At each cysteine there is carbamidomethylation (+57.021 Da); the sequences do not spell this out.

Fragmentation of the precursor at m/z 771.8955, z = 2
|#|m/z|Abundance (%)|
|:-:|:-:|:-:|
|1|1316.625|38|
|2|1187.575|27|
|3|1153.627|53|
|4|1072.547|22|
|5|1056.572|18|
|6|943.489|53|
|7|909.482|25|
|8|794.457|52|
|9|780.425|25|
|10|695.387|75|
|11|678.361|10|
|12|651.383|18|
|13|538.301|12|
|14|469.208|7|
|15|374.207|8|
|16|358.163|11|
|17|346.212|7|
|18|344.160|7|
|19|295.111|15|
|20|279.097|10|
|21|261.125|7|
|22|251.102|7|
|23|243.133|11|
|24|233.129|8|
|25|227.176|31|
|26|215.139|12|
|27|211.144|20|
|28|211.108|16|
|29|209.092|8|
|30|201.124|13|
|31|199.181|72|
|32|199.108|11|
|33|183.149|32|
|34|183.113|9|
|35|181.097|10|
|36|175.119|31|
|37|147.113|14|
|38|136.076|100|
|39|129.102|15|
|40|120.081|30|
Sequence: LLEDYDVPLYFR 99%
PTMs: none; Chemical formula: C74H107N15O21; Precursor mass error: -0.1 ppm; Intensity explained: 66%; Precursor neutral mass: 1541.776 Da; Stretches of unproven order: P8-F11
Peaks accounted for: 120.081 [Imm-F]; 136.076 [Imm-Y]; 175.119 [y1]; 183.149 [int PL-CO]; 199.181 [a2]; 211.144 [int PL]; 215.139 [int LE-CO]; 227.176 [b2]; 243.133 [int LE]; 251.102 [int DY-CO]; 279.097 [int DY]; 358.163 [int LED]; 374.207 [int PLY]; 678.361 [y5-NH3]; 695.387 [y5]; 794.457 [y6]; 909.482 [y7]; 1072.547 [y8]; 1187.575 [y9]; 1316.625 [y10]

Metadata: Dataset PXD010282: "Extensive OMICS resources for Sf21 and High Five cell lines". Species in the dataset: Spodoptera frugiperda and Trichoplusia ni. Recorded for this sample: strain: Sf21; material: cells; extract: tryptic peptides, high pH reversed-phase prefractionated; method: MaxQuant Andromeda peak list, HCD FTMS. The proteins were cleaved with trypsin. These are deconvoluted peaks, so an ion of higher charge, the precursor included, can appear at its 1+ m/z.